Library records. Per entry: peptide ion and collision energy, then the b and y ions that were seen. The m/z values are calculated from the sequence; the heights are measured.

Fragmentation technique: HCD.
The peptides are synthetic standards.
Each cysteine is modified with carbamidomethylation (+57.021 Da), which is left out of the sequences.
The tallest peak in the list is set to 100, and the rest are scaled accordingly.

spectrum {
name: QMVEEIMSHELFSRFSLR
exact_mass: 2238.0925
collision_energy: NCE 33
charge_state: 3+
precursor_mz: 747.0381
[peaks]
175.1190 : 62% "y1"
260.1064 : 23% "b2"
288.2030 : 15% "y2"
359.1747 : 15% "b3"
513.2982 : 16% "y8^2+"
577.8195 : 7% "y9^2+"
646.3489 : 15% "y10^2+"
689.8649 : 37% "y11^2+"
755.3852 : 78% "y12^2+"
811.9272 : 62% "y13^2+"
876.4485 : 74% "y14^2+"
940.9698 : 82% "y15^2+"
990.5040 : 100% "y16^2+"
1056.0243 : 8% "y17^2+"
}

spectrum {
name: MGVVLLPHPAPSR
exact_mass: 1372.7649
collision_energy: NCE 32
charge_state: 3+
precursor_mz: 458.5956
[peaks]
175.1190 : 5% "y1"
189.0692 : 33% "b2"
264.1505 : 5% "y5^2+"
288.1376 : 17% "b3"
332.6799 : 20% "y6^2+"
359.2037 : 9% "y3"
381.2063 : 37% "y7^2+"
387.2061 : 2% "b4"
430.2408 : 4% "y4"
437.7483 : 6% "y8^2+"
494.2903 : 5% "y9^2+"
527.2936 : 100% "y5"
543.8246 : 8% "y10^2+"
621.8695 : 2% "y12^2+"
664.3525 : 9% "y6"
761.4053 : 98% "y7"
874.4894 : 12% "y8"
987.5734 : 7% "y9"
1086.6418 : 2% "y10"
}

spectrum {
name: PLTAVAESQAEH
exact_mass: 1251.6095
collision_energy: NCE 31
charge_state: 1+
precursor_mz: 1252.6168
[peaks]
156.0768 : 35% "y1"
211.1441 : 13% "b2"
285.1194 : 22% "y2"
312.1918 : 37% "b3"
356.1565 : 25% "y3"
383.2289 : 100% "b4"
482.2973 : 79% "b5"
484.2150 : 16% "y4"
553.3344 : 56% "b6"
571.2471 : 100% "y5"
682.3770 : 57% "b7"
700.2897 : 46% "y6"
769.4091 : 29% "b8"
771.3268 : 88% "y7"
870.3952 : 27% "y8"
897.4677 : 38% "b9"
941.4323 : 21% "y9"
968.5048 : 52% "b10"
1042.4800 : 24% "y10"
1097.5474 : 52% "b11"
}

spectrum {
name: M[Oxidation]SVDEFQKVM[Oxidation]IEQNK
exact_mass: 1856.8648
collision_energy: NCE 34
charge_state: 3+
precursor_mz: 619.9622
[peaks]
147.1128 : 62% "y1"
235.0747 : 95% "b2"
261.1557 : 55% "y2"
334.1431 : 44% "b3"
389.2143 : 31% "y3"
503.2735 : 23% "y8^2+"
518.2569 : 42% "y4"
567.3028 : 26% "y9^2+"
631.3409 : 37% "y5"
640.8370 : 38% "y10^2+"
705.3583 : 41% "y11^2+"
762.8718 : 100% "y12^2+"
778.3763 : 65% "y6"
812.4060 : 11% "y13^2+"
877.4448 : 74% "y7"
1005.5397 : 43% "y8"
}

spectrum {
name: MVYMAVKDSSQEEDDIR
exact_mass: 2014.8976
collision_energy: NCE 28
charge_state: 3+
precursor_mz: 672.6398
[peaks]
175.1190 : 6% "y1"
231.1162 : 42% "b2"
288.2030 : 41% "y2"
394.1795 : 17% "b3"
403.2299 : 8% "y3"
518.2569 : 6% "y4"
525.2200 : 1% "b4"
596.2571 : 3% "b5"
647.2995 : 12% "y5"
661.2969 : 21% "y11^2+"
710.8312 : 18% "y12^2+"
746.3497 : 41% "y13^2+"
776.3421 : 16% "y6"
811.8699 : 37% "y14^2+"
893.4016 : 100% "y15^2+"
904.4007 : 6% "y7"
942.9359 : 12% "y16^2+"
991.4327 : 5% "y8"
1078.4647 : 9% "y9"
1193.4917 : 17% "y10"
1321.5867 : 9% "y11"
1420.6550 : 1% "y12"
}

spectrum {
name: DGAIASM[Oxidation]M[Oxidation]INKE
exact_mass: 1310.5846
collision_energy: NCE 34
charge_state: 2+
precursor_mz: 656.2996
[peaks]
148.0604 : 9% "y1"
173.0557 : 45% "b2"
244.0928 : 100% "b3"
276.1554 : 12% "y2"
357.1768 : 11% "b4"
390.1983 : 12% "y3"
399.1802 : 1% "y6^2+"
428.2140 : 3% "b5"
442.6963 : 2% "y7^2+"
478.2148 : 1% "y8^2+"
503.2824 : 4% "y4"
534.7568 : 1% "y9^2+"
650.3178 : 4% "y5"
662.2814 : 1% "b7"
797.3532 : 3% "y6"
884.3852 : 12% "y7"
955.4223 : 19% "y8"
1068.5063 : 3% "y9"
}

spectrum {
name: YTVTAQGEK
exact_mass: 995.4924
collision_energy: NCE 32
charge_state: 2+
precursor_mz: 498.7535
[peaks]
147.1128 : 27% "y1"
265.1183 : 41% "b2"
333.1768 : 13% "y3"
366.6980 : 6% "y7^2+"
461.2354 : 12% "y4"
532.2725 : 30% "y5"
633.3203 : 78% "y6"
732.3887 : 100% "y7"
833.4363 : 42% "y8"
}

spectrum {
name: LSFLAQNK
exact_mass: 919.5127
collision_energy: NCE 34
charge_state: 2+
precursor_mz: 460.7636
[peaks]
147.1128 : 32% "y1"
201.1234 : 44% "b2"
261.1557 : 22% "y2"
348.1918 : 8% "b3"
389.2143 : 10% "y3"
460.2514 : 100% "y4"
573.3355 : 33% "y5"
720.4039 : 23% "y6"
807.4359 : 23% "y7"
}

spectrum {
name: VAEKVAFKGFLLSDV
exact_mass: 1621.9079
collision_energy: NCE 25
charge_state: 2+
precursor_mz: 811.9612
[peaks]
118.0863 : 3% "y1"
171.1128 : 14% "b2"
233.1132 : 9% "y2"
300.1554 : 12% "b3"
320.1452 : 13% "y3"
428.2504 : 22% "b4"
433.2293 : 15% "y4"
527.3188 : 36% "b5"
546.3134 : 8% "y5"
595.8502 : 9% "b11^2+"
598.3559 : 27% "b6"
652.3923 : 51% "b12^2+"
662.3872 : 17% "y12^2+"
695.9083 : 31% "b13^2+"
726.9085 : 20% "y13^2+"
745.4243 : 24% "b7"
750.4033 : 6% "y7"
753.4218 : 100% "b14^2+"
762.4271 : 24% "y14^2+"
873.5193 : 14% "b8"
878.4982 : 14% "y8"
930.5407 : 2% "b9"
1025.5667 : 20% "y9"
1077.6091 : 9% "b10"
1096.6038 : 39% "y10"
1190.6932 : 16% "b11"
1195.6721 : 24% "y11"
1303.7772 : 11% "b12"
1323.7671 : 6% "y12"
1452.8097 : 2% "y13"
}

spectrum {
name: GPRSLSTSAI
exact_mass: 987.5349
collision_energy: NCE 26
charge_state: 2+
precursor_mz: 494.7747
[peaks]
132.1019 : 45% "y1"
203.1390 : 41% "y2"
290.1711 : 6% "y3"
299.6690 : 1% "b6^2+"
311.1826 : 2% "b3"
350.1928 : 1% "b7^2+"
391.2187 : 2% "y4"
393.7089 : 15% "b8^2+"
398.2146 : 7% "b4"
429.2274 : 17% "b9^2+"
478.2508 : 1% "y5"
511.2987 : 8% "b5"
598.3307 : 13% "b6"
699.3784 : 25% "b7"
786.4105 : 62% "b8"
857.4476 : 100% "b9"
}